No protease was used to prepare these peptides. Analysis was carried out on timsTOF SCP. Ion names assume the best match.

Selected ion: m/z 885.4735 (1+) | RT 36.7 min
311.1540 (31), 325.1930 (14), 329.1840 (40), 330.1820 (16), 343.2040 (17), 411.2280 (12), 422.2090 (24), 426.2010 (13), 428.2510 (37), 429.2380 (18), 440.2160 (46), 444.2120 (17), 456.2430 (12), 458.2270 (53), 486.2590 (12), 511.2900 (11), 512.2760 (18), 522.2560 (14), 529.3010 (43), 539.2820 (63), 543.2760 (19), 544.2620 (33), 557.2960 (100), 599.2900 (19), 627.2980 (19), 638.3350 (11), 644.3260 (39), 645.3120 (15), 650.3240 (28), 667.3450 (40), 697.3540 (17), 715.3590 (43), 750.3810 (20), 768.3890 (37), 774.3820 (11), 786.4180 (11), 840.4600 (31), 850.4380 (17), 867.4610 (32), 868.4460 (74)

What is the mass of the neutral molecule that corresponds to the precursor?
884.466 Da; that is (m/z − 1.00728) times 1.

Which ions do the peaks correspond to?
325.1930 is y4-H2O, 329.1840 is b4, 330.1820 is b4 isotope, 343.2040 is y4, 428.2510 is b5, 440.2160 is y5-H2O, 458.2270 is y5, 539.2820 is y6-H2O, 543.2760 is b6, 557.2960 is y6, 644.3260 is y7, 697.3540 is y8-H2O, 715.3590 is y8, 750.3810 is b9-H2O, 768.3890 is b9, 867.4610 is precursor-H2O, 868.4460 is precursor-NH3

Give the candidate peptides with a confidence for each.
IGASVDPAGV
Assignment confidence: confident, 99%

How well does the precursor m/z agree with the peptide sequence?
From the calculated m/z, 885.4676, an error of +6.6 ppm follows.

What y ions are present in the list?
y4, y5, y6, y7 and y8.

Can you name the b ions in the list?
b4, b5, b6 and b9.